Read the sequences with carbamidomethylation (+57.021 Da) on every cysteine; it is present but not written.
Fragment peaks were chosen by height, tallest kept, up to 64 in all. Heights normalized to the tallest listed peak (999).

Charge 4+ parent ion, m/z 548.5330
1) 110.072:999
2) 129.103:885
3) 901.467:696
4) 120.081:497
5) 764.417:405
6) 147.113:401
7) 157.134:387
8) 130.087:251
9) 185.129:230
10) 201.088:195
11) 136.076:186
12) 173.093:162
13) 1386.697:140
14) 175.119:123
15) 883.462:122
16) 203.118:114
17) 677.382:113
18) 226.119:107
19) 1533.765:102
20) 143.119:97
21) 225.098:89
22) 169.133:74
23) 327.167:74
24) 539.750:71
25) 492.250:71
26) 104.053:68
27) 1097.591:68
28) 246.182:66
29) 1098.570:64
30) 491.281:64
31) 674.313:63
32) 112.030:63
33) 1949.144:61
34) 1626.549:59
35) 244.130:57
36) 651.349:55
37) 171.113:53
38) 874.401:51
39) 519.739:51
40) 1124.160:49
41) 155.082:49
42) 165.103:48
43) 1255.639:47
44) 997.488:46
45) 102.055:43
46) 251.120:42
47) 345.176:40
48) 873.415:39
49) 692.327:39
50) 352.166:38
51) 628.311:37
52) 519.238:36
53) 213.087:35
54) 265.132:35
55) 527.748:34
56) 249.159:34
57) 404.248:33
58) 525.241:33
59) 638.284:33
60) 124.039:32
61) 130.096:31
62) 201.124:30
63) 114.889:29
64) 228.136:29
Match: IAETDKFMSAPVHSSVSGTVK
Confidence: confident
Other contenders: none in contention
Modifications: none | Chemical formula: C95H155N25O32S | Calculated monoisotopic mass: 2190.0991 Da | Error: +1.7 ppm | Backbone bonds with an ion: 12 of 20 | Protein: Ion-translocating oxidoreductase complex subunit C (nqrA, S6A3L1) | Protein positions: 61-81 | Observed mass: 2190.103 Da | Order not shown by the fragments: I1-A2, E3-K6, S9-A10, P11-V12, S15-V16, G18-T19
Annotation:
1) 110.072:999 = Imm-H
2) 129.103:885 = y1-H2O
3) 901.467:696 = y9
4) 120.081:497 = Imm-F
5) 764.417:405 = y8
6) 147.113:401 = y1
7) 157.134:387 = a2
8) 130.087:251 = y1-NH3
9) 185.129:230 = b2
10) 201.088:195 = AE internal
11) 136.076:186 = ?
12) 173.093:162 = AE-CO internal
13) 1386.697:140 = y14
14) 175.119:123 = ?
15) 883.462:122 = y9-H2O
16) 203.118:114 = ?
17) 677.382:113 = y7
18) 226.119:107 = ?
19) 1533.765:102 = y15
20) 143.119:97 = ?
21) 225.098:89 = HS internal
22) 169.133:74 = ?
23) 327.167:74 = TDK-H2O internal
24) 539.750:71 = ?
25) 492.250:71 = ?
26) 104.053:68 = Imm-M
27) 1097.591:68 = y11
28) 246.182:66 = y2
29) 1098.570:64 = ?
30) 491.281:64 = y5
31) 674.313:63 = ?
32) 112.030:63 = ?
33) 1949.144:61 = ?
34) 1626.549:59 = ?
35) 244.130:57 = DK internal
36) 651.349:55 = ?
37) 171.113:53 = ?
38) 874.401:51 = ?
39) 519.739:51 = ?
40) 1124.160:49 = ?
41) 155.082:49 = ?
42) 165.103:48 = ?
43) 1255.639:47 = y13
44) 997.488:46 = ?
45) 102.055:43 = Imm-E
46) 251.120:42 = ?
47) 345.176:40 = TDK internal
48) 873.415:39 = ?
49) 692.327:39 = ?
50) 352.166:38 = ?
51) 628.311:37 = ?
52) 519.238:36 = ?
53) 213.087:35 = ?
54) 265.132:35 = ?
55) 527.748:34 = ?
56) 249.159:34 = ?
57) 404.248:33 = y4
58) 525.241:33 = ?
59) 638.284:33 = ?
60) 124.039:32 = ?
61) 130.096:31 = ?
62) 201.124:30 = TV internal
63) 114.889:29 = ?
64) 228.136:29 = ?

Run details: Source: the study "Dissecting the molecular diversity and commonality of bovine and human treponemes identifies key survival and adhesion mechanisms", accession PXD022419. Recorded for this sample: organism: Treponema pedis; material: cell pellet. The proteins were cleaved with trypsin. Spectra from Q Exactive.